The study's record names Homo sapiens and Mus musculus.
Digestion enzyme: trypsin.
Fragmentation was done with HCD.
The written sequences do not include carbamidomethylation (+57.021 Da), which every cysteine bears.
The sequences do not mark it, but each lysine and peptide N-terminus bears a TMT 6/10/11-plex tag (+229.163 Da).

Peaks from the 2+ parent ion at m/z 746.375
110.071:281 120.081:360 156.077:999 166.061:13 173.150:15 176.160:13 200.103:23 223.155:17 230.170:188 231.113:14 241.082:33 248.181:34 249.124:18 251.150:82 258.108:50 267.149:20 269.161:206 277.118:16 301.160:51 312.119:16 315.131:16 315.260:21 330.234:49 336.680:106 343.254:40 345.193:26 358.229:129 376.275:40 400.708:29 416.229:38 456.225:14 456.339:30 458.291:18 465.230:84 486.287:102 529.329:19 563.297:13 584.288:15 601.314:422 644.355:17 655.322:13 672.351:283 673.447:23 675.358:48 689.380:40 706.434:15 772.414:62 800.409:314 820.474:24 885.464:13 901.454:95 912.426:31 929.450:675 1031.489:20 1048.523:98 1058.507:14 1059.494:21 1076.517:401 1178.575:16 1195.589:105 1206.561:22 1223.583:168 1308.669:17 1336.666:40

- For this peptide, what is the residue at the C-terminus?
  It is histidine (H).

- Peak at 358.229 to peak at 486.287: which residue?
  With a residue mass of 128.059, glutamine (Q) matches the gap of 128.058.

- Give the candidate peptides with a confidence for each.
  QQDAQEFFLH (0.99)

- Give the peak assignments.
  imm(H)	110.071
imm(F)	120.081
y_1	156.077
internal-AQ	200.103
intact tag	230.170
internal-EF-CO	249.124
y_2-H2O	251.150
internal-QE	258.108
y_2	269.161
internal-EF	277.118
internal-QDA	315.131
a_1	330.234
b_1	358.229
y_3	416.229
a_2	458.291
b_2	486.287
y_4	563.297
b_3-NH3	584.288
b_3	601.314
a_4	644.355
b_4-NH3	655.322
b_4	672.351
a_5	772.414
b_5	800.409
a_6	901.454
b_6-NH3	912.426
b_6	929.450
a_7	1048.523
b_7-H2O	1058.507
b_7-NH3	1059.494
b_7	1076.517
a_8	1195.589
b_8-NH3	1206.561
b_8	1223.583
a_9	1308.669
b_9	1336.666

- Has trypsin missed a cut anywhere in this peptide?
  There are none.

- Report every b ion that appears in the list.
  b1, b2, b3, b4, b5, b6, b7, b8 and b9.

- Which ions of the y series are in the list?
  y1, y2, y3 and y4.